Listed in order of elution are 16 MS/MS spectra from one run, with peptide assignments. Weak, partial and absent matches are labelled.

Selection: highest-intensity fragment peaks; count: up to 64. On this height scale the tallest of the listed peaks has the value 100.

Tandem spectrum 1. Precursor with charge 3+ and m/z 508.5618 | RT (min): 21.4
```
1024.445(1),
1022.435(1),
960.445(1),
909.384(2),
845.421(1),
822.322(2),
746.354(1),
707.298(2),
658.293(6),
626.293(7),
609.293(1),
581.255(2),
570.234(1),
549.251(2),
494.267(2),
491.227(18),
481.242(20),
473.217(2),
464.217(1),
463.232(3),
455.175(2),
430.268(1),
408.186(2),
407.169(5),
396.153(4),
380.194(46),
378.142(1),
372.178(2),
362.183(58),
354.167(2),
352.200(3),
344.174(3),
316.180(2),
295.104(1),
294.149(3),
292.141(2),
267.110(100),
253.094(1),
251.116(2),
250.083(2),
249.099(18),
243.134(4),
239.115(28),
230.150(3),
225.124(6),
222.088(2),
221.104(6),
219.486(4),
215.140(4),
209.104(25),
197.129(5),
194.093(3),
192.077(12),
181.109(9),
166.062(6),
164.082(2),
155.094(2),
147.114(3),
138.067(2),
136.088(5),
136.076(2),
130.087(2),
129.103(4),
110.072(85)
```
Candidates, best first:
1. AHPGHDYHDSIM[Oxidation]K - near certain
Elemental formula: C65H94N20O21S
Bond coverage: 8 of 12
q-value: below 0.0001
Identified fragments: 110.072: imm(H); 209.104: b2; 181.109: a2; 626.293: y11-CH4SO(2+); 658.293: y11(2+); 407.169: int(PGHD); 129.103: y1-H2O; 294.149: y2; 147.114: y1; 230.150: y2-CH4SO; 581.255: y9(2+); 136.076: imm(Y); 130.087: y1-NH3; 494.267: y4; 292.141: int(HPG); 430.268: y4-CH4SO; 960.445: y8-CH4SO; 746.354: y6; 845.421: y7-CH4SO; 1024.445: y8; 609.293: y5; 570.234: int(PGHDY)

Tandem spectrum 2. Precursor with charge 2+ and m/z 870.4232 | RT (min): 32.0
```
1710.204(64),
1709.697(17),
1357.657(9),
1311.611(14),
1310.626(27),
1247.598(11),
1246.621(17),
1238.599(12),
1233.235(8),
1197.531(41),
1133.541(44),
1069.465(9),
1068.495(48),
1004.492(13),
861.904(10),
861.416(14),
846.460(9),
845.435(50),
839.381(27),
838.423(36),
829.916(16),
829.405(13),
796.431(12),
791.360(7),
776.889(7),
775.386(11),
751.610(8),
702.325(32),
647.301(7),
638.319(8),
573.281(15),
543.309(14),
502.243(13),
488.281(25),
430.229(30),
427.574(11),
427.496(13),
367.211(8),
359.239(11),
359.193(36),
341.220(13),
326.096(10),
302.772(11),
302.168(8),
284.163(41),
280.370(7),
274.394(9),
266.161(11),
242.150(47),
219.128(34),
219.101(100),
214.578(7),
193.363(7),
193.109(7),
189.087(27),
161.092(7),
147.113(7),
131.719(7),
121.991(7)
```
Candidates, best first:
1. TSIQLETQHEAAM[Oxidation]HK - near certain
Elemental formula: C72H118N22O26S
Bond coverage: 10 of 14
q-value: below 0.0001
Identified fragments: 1068.495: y9; 284.163: b3-H2O; 1197.531: y10; 838.423: prec-CH4SO(2+); 702.325: y6; 430.229: b4; 189.087: b2; 839.381: y7; 1310.626: y11; 1246.621: y11-CH4SO; 573.281: y5; 861.416: prec-H2O(2+); 543.309: b5; 1004.492: y9-CH4SO; 502.243: y4; 1238.599: b11; 775.386: y7-CH4SO; 266.161: y2-H2O; 861.904: prec-NH3(2+); 367.211: y3-CH4SO; 302.168: b3; 161.092: a2; 647.301: y11-NH3(2+); 147.113: y1

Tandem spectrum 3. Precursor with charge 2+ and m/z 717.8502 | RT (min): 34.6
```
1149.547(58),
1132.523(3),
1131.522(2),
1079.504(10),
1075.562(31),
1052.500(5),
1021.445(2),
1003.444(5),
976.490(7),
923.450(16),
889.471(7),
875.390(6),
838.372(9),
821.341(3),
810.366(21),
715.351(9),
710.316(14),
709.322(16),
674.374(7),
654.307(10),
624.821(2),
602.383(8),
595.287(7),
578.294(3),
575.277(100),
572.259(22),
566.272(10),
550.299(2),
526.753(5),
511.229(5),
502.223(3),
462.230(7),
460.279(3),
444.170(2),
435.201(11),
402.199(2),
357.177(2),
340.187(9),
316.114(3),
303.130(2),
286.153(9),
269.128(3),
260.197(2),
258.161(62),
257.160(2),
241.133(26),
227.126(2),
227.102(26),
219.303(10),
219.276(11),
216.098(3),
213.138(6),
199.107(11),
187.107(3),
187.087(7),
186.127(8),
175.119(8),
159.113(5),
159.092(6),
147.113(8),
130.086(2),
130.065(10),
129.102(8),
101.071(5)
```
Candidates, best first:
1. WVPEITHHC[Carbamidomethyl]QK - near certain
Elemental formula: C64H95N19O17S
Bond coverage: 8 of 10
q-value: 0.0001
Identified fragments: 575.277: y9(2+); 258.161: a2; 1149.547: y9; 227.102: int(PE); 572.259: y4; 810.366: y6; 709.322: y5; 923.450: y7; 199.107: int(PE-CO); 435.201: y3; 566.272: y9-H2O(2+); 715.351: int(PEITHH); 340.187: int(PEI); 286.153: b2; 147.113: y1; 129.102: y1-H2O; 462.230: y7(2+); 159.092: imm(W); 101.071: imm(Q); 526.753: y8(2+); 1052.500: y8; 1132.523: y9-NH3; 578.294: int(PEITH); 1131.522: y9-H2O; 130.086: y1-NH3; 257.160: y2-H2O

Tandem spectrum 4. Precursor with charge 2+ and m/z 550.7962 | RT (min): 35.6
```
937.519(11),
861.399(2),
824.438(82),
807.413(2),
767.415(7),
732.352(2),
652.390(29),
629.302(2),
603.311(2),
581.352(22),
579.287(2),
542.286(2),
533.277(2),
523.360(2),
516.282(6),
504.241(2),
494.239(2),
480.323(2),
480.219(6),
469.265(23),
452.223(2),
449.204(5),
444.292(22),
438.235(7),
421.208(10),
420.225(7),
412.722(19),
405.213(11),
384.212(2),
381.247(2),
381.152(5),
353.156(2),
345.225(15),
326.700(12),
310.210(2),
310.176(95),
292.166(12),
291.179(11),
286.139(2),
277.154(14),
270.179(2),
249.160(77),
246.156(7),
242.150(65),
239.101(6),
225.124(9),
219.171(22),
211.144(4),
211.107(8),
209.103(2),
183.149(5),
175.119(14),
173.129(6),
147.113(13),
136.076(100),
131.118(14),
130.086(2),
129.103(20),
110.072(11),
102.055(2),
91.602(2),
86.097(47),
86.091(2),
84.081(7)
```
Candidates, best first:
1. YLGDAHVVAR - near certain
Elemental formula: C49H77N15O14
Bond coverage: 9 of 9
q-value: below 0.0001
Identified fragments: 136.076: imm(Y); 824.438: y8; 249.160: a2; 86.097: imm(L/I); 652.390: y6; 469.265: y9(2+); 581.352: y5; 444.292: y4; 412.722: y8(2+); 345.225: y3; 175.119: y1; 277.154: b2; 326.700: y6(2+); 937.519: y9; 291.179: y5(2+); 110.072: imm(H); 421.208: a4; 246.156: y2; 767.415: y7; 449.204: b4; 381.152: int(GDAH); 384.212: y7(2+); 542.286: prec-NH3(2+); 807.413: y8-NH3; 286.139: int(LGD); 209.103: int(AH); 270.179: int(VVA)

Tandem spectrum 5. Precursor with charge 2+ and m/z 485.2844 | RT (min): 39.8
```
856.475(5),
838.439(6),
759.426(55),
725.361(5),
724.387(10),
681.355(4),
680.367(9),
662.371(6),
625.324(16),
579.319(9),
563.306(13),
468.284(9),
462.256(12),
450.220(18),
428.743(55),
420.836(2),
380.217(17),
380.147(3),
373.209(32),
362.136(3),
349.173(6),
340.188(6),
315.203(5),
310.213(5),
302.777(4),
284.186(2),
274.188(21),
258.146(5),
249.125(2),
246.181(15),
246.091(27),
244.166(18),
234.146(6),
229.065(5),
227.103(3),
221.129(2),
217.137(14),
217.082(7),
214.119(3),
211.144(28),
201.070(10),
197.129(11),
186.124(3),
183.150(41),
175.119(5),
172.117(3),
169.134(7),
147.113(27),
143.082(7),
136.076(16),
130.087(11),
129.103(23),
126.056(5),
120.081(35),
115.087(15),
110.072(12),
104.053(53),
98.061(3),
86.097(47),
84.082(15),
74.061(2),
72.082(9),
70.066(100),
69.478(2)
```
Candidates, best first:
1. LPPVITSDK - near certain
Elemental formula: C44H76N10O14
Bond coverage: 7 of 8
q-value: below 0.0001
Identified fragments: 70.066: imm(P); 428.743: y8(2+); 759.426: y7; 86.097: imm(L/I); 183.150: a2; 211.144: b2; 147.113: y1; 129.103: y1-H2O; 450.220: y4; 380.217: y7(2+); 84.082: imm(K-NH3); 563.306: y5; 197.129: int(PV); 130.087: y1-NH3; 72.082: imm(V); 169.134: int(PV-CO); 662.371: y6; 349.173: y3; 310.213: int(PVI); 856.475: y8; 74.061: imm(T)

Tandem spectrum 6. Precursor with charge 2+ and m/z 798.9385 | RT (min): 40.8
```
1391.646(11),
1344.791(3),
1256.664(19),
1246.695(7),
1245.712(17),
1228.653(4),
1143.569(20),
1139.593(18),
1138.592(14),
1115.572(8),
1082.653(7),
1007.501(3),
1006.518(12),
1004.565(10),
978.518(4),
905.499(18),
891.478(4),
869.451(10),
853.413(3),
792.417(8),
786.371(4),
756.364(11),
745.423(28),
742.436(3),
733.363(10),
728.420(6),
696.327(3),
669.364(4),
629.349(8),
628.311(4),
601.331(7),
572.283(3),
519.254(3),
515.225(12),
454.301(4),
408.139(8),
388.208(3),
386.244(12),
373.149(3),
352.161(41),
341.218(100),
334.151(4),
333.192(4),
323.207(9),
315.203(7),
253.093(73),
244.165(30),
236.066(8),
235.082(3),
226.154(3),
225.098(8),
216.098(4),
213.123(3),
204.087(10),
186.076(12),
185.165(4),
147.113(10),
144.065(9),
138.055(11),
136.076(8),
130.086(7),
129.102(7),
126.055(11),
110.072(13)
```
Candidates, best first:
1. DHVYLQLHHLPPK - near certain
Elemental formula: C75H113N21O18
Bond coverage: 11 of 12
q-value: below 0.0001
Identified fragments: 341.218: y3; 253.093: b2; 352.161: b3; 244.165: y2; 1143.569: b9; 1256.664: b10; 1245.712: y10; 110.072: imm(H); 1006.518: b8; 515.225: b4; 756.364: b6; 869.451: b7; 147.113: y1; 323.207: y3-H2O; 136.076: imm(Y); 225.098: a2; 1115.572: a9; 1082.653: y9; 129.102: y1-H2O; 130.086: y1-NH3; 728.420: y6; 628.311: b5; 978.518: a8; 454.301: y4; 1228.653: a10; 334.151: b3-H2O; 572.283: b9(2+); 226.154: y2-H2O; 235.082: b2-H2O; 388.208: int(LHH)

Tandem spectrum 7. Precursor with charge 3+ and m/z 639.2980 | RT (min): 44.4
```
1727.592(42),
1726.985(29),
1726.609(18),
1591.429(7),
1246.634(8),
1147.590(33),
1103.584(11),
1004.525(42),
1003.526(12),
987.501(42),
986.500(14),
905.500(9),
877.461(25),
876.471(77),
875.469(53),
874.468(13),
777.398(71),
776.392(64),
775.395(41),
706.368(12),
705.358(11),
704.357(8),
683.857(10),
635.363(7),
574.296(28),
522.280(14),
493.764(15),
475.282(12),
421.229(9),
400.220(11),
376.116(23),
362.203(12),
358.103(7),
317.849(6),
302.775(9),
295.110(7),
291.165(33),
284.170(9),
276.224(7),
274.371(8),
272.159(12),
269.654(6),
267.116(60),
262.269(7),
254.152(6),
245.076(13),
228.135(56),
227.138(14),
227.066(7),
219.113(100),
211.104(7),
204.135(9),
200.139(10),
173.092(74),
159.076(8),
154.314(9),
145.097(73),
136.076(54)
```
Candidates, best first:
1. YMEDMVGGQGNVLTHHK - very likely
Elemental formula: C81H126N24O26S2
Bond coverage: 7 of 16
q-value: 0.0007
Identified fragments: 267.116: a2; 136.076: imm(Y); 1147.590: y11; 574.296: y11(2+); 522.280: y4; 905.500: y8; 284.170: y2; 421.229: y3; 295.110: b2; 635.363: y5

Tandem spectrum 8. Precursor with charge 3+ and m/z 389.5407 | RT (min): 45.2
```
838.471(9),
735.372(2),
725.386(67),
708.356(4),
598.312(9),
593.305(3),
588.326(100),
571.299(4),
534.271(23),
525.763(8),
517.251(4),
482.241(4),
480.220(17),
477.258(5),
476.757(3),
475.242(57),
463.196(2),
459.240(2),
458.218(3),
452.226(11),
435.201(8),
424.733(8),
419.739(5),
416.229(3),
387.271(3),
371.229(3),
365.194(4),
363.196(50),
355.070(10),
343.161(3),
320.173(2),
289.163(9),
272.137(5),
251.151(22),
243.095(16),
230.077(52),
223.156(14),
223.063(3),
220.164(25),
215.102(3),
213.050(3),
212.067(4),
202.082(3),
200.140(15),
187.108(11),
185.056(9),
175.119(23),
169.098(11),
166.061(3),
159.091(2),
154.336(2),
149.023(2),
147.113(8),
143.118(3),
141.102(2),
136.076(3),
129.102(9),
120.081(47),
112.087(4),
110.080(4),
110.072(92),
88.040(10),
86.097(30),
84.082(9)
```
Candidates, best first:
1. VDNLHLWNR - near certain
Elemental formula: C52H79N17O14
Bond coverage: 8 of 8
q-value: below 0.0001
Identified fragments: 588.326: y4; 110.072: imm(H); 725.386: y5; 475.242: y3; 230.077: int(DN); 363.196: y5(2+); 86.097: imm(L/I); 534.271: y8(2+); 175.119: y1; 251.151: int(LH); 480.220: int(DNLH); 223.156: int(LH-CO); 187.108: a2; 88.040: imm(D); 289.163: y2; 838.471: y6; 525.763: y8-NH3(2+); 419.739: y6(2+); 272.137: y2-NH3; 365.194: int(NLH); 112.087: imm(R-NH3); 708.356: y5-NH3; 571.299: y4-NH3; 458.218: y3-NH3; 476.757: y7(2+); 202.082: int(DN-CO); 215.102: b2; 343.161: int(DNL); 159.091: imm(W)

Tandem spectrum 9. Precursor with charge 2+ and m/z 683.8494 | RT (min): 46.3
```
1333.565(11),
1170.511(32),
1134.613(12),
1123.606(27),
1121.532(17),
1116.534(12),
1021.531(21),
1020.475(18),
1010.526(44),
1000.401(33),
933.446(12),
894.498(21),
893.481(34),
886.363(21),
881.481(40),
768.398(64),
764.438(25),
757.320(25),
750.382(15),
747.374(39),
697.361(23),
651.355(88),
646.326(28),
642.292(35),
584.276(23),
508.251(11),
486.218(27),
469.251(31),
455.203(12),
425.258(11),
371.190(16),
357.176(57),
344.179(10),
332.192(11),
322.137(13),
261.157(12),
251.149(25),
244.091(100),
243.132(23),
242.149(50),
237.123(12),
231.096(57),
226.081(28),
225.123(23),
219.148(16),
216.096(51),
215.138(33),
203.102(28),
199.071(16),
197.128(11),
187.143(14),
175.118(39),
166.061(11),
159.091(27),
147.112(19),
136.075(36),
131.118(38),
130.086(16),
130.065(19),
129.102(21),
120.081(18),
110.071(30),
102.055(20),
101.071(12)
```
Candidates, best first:
1. IHNIVEMGYYK - toss-up
Identified fragments: 136.075: imm(Y); 110.071: imm(H); 251.149: b2; 129.102: y1-H2O; 102.055: imm(E); 147.112: y1; 130.086: y1-NH3; 1116.534: y9

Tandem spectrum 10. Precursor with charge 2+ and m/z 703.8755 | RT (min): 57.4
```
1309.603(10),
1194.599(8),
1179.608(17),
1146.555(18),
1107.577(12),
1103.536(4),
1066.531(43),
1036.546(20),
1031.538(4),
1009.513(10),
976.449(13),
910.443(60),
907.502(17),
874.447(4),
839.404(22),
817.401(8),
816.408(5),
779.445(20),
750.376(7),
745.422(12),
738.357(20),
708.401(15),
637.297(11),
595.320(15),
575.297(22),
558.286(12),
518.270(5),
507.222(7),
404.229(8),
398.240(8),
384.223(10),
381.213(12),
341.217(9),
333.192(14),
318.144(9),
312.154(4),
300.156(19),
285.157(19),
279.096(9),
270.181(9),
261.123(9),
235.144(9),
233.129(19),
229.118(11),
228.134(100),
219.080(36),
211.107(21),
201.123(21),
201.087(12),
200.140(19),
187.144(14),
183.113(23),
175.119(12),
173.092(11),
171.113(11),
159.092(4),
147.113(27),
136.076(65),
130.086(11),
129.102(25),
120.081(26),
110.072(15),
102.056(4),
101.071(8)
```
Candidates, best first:
1. INLGVATYGNAWK - near certain
Elemental formula: C65H99N17O18
Bond coverage: 11 of 12
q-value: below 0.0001
Identified fragments: 228.134: b2; 136.076: imm(Y); 910.443: y8; 1066.531: y10; 147.113: y1; 129.102: y1-H2O; 839.404: y7; 575.297: y5; 211.107: b2-NH3; 738.357: y6; 200.140: a2; 285.157: int(NLG); 1179.608: y11; 333.192: y2; 381.213: b4-NH3; 171.113: int(LG); 130.086: y1-NH3; 173.092: int(AT); 384.223: int(NLGV); 1009.513: y9; 341.217: b3; 270.181: int(LGV); 398.240: b4; 404.229: y3; 518.270: y4; 159.092: imm(W)

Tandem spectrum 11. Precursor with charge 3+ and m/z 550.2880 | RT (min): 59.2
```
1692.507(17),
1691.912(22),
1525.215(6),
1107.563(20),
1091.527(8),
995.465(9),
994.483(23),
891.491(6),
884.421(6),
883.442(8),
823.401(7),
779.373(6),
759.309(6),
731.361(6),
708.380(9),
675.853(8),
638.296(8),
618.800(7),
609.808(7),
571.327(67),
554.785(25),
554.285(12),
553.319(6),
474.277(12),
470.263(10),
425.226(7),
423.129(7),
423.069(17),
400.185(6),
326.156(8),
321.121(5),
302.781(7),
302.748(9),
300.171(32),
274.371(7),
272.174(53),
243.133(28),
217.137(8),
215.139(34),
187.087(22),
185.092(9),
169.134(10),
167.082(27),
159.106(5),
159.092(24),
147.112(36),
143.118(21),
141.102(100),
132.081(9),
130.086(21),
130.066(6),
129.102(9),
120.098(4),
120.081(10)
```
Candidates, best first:
1. LWLELGNDHPPMVK - near certain
Elemental formula: C76H117N19O20S
Bond coverage: 9 of 13
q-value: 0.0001
Identified fragments: 571.327: y5; 272.174: a2; 147.112: y1; 300.171: b2; 159.092: imm(W); 994.483: y9; 130.086: y1-NH3; 1107.563: y10; 554.285: y10(2+); 474.277: y4; 708.380: y6; 129.102: y1-H2O; 326.156: int(PPM); 609.808: y11-H2O(2+); 823.401: y7; 618.800: y11(2+); 400.185: int(LGND)

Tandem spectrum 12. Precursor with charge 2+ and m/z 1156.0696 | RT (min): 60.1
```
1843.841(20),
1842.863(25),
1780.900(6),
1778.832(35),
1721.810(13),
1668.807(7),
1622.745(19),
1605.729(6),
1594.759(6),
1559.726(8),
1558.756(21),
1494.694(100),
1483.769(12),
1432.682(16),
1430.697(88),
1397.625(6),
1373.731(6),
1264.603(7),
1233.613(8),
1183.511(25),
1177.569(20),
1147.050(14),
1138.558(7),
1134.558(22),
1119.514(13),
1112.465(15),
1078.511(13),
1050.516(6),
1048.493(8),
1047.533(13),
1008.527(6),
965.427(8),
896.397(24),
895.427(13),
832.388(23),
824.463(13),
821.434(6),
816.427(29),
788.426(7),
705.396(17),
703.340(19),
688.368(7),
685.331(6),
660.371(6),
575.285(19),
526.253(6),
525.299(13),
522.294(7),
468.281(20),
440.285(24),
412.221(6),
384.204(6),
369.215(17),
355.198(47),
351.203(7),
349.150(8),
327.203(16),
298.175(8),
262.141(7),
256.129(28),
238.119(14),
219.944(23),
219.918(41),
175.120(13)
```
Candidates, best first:
1. FVHSDNQHLVSPEALDFLDK - very likely
Elemental formula: C104H155N27O33
Bond coverage: 9 of 19
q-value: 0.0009
Identified fragments: 1134.558: y10; 1177.569: b10; 1147.050: prec-H2O(2+); 1047.533: y9; 1078.511: b9; 895.427: b16(2+); 1483.769: y13; 1233.613: y11; 965.427: b8; 1264.603: b11; 262.141: y2; 522.294: y4; 821.434: y7; 384.204: b3; 1050.516: a9

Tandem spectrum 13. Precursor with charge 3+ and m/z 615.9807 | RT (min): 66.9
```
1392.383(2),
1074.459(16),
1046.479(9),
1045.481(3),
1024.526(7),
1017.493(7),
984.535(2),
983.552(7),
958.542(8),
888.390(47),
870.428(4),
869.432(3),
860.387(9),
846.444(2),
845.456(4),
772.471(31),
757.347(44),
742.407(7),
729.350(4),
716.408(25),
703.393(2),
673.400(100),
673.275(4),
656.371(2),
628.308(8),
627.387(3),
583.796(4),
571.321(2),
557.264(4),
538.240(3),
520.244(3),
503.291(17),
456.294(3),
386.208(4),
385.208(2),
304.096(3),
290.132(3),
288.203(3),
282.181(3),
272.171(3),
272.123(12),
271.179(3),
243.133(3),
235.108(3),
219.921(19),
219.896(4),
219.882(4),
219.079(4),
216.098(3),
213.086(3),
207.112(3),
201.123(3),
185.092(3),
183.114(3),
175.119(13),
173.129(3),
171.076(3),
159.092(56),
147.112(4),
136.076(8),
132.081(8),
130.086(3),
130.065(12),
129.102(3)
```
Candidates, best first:
1. ARDDVAEMWVGLSQIR - near certain
Elemental formula: C79H128N24O25S
Bond coverage: 9 of 15
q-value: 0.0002
Identified fragments: 673.400: y6; 159.092: imm(W); 888.390: b8; 757.347: b7; 772.471: y7; 503.291: y4; 1074.459: b9; 175.119: y1; 860.387: a8; 1046.479: a9; 958.542: y8; 628.308: b6; 729.350: a7; 557.264: b5; 288.203: y2; 173.129: int(LS-CO); 183.114: int(LS-H2O); 216.098: int(SQ); 201.123: int(LS); 271.179: y2-NH3; 656.371: y6-NH3

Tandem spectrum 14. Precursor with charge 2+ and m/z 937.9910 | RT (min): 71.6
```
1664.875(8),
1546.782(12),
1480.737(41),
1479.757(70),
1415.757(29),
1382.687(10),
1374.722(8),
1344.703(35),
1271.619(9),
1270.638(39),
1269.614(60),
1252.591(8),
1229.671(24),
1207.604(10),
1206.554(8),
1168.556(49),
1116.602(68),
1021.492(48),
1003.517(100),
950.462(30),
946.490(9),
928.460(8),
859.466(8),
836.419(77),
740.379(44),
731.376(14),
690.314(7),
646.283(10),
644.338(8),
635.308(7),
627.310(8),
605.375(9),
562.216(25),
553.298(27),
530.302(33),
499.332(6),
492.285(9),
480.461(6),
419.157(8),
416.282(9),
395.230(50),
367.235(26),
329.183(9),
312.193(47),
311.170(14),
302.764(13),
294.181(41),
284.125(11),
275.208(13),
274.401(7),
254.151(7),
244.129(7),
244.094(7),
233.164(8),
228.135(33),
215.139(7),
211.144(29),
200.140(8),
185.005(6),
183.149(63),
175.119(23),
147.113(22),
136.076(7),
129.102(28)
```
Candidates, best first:
1. NLTMADILGSSEINQLR - near certain
Elemental formula: C78H135N23O28S
Bond coverage: 11 of 16
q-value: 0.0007
Identified fragments: 1003.517: y9; 1116.602: y10; 1344.703: y12; 530.302: y4; 228.135: b2; 1415.757: y13; 1229.671: y11; 175.119: y1; 311.170: b3-H2O; 1546.782: y14; 646.283: b6; 946.490: y8; 329.183: b3; 200.140: a2; 419.157: int(TMAD); 859.466: y7

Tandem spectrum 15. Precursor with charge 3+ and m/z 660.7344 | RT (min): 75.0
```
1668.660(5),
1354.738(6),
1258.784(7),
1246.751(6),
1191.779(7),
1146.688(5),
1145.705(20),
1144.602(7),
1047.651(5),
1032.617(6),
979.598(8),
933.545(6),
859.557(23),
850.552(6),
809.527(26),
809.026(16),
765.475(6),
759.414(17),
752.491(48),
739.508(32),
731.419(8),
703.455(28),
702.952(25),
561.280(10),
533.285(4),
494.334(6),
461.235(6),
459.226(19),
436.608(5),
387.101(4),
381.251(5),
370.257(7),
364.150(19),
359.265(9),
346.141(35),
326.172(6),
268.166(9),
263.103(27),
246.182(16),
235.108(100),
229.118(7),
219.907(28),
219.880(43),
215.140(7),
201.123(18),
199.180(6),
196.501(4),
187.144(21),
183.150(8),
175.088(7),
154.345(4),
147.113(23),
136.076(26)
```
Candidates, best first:
1. DFTLVGRPILEPGLILVK - near certain
Elemental formula: C94H158N22O24
Bond coverage: 9 of 17
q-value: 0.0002
Identified fragments: 235.108: a2; 752.491: y14(2+); 346.141: b3-H2O; 739.508: y7; 703.455: y13(2+) 13C; 263.103: b2; 809.527: y15(2+) 13C; 702.952: y13(2+); 859.557: y16(2+); 147.113: y1; 187.144: int(TL-CO); 364.150: b3; 459.226: b4-H2O; 246.182: y2; 809.026: y15(2+); 359.265: y3; 268.166: int(PGL); 215.140: int(TL); 370.257: y7(2+); 1191.779: y11; 494.334: int(PGLIL); 381.251: int(PGLI)

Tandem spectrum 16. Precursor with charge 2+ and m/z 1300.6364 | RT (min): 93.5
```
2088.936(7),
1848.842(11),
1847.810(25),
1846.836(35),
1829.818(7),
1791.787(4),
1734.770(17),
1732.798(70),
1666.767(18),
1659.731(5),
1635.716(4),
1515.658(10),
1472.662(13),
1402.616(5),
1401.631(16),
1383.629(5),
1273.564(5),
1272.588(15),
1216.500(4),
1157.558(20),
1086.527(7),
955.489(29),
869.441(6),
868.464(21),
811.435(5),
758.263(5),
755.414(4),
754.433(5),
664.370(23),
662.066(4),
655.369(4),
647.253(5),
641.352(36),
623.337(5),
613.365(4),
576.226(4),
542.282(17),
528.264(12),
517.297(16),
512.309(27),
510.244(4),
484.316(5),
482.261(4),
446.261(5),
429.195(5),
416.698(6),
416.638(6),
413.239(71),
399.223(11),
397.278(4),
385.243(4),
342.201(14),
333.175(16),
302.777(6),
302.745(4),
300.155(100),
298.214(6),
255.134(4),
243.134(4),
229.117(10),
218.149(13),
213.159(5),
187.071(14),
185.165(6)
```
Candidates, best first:
1. DALLVEINPYAEDAMSGFFALDAK - near certain
Elemental formula: C118H178N26O38S
Bond coverage: 21 of 23
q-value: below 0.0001
Identified fragments: 300.155: b3; 413.239: b4; 1732.798: b16; 641.352: b6; 1846.836: y17; 955.489: y9; 512.309: b5; 664.370: y6; 868.464: b8; 1157.558: y11; 1401.631: y13; 517.297: y5; 333.175: y3; 1272.588: y12; 342.201: int(LVE); 187.071: b2; 1472.662: y14; 218.149: y2; 229.117: int(VE); 2088.936: y19; 1086.527: y10; 1829.818: y17-NH3; 185.165: int(LV-CO); 298.214: int(ALL); 213.159: int(LV); 754.433: b7; 446.261: y4; 623.337: b6-H2O; 1383.629: y13-H2O; 811.435: y7; 385.243: a4; 576.226: int(PYAED); 1635.716: y15; 397.278: int(ALLV); 243.134: int(EI)

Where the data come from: The sample derives from Drosophila melanogaster. Recorded for this sample: material: flight muscle. Proteolysis: trypsin. For these measurements the instrument was Q Exactive HF and fragmentation was done by HCD.